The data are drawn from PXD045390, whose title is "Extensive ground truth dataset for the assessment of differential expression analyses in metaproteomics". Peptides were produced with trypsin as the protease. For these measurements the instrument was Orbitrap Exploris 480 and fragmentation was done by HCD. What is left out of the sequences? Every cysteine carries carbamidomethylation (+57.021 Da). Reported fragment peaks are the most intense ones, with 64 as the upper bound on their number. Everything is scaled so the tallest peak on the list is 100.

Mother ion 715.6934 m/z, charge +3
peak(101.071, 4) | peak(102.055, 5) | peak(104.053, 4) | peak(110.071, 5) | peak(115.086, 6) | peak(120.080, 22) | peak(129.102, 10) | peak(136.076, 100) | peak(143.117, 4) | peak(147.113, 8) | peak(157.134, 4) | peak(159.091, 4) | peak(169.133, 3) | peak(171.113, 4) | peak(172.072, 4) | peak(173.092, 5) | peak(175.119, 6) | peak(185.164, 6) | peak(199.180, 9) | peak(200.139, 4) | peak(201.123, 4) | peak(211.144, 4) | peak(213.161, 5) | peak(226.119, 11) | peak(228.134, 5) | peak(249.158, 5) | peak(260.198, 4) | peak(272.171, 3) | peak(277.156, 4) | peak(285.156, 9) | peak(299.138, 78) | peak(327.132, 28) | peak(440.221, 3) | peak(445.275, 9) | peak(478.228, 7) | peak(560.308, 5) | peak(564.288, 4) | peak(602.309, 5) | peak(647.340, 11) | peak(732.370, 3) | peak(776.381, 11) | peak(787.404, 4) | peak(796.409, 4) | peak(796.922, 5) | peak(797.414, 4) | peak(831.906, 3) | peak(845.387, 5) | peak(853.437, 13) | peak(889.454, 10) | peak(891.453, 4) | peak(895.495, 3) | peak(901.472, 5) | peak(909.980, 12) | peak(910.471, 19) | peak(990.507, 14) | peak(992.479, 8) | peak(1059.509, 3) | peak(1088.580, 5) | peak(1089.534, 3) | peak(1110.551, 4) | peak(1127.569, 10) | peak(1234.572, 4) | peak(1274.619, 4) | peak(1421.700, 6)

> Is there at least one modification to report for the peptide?
None to report.

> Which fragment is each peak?
y1 +K (147.113) | y2 +L (260.198) | y5 +NGE (560.308) | y6 +S (647.340) | y7 +E (776.381) | y8 +I (889.454) | y9 +T (990.507) | y10 +H (1127.569) | y10++ (564.288) | y11 +F (1274.619) | y12 +F (1421.700) | y14++ +GI (796.409) | y15++ +N (853.437) | y16++ +L (909.980) | b2 +YY (327.132) | b3 +L (440.221) | y1-H2O (129.102) | y10-NH3 (1110.551) | y14-H2O++ (787.404) | y16-NH3++ (901.472) | a2 (299.138) | int(GI-CO) (143.117) | int(GI) (171.113) | int(NG) (172.072) | int(LN-CO) (200.139) | int(LN) (228.134) | int(YL-CO) (249.158) | int(YL) (277.156) | int(LNG) (285.156) | imm(E) (102.055) | imm(H) (110.071) | imm(F) (120.080) | imm(Y) (136.076)

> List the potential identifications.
{"YYLNGIFFHTIESNGELK": 0.99}

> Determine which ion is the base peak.
mz=136.076; ion=imm(Y); description=the immonium ion of tyrosine

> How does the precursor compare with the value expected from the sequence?
The m/z calculates to 715.6932, so the error is +0.2 ppm.

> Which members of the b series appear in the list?
b2 and b3.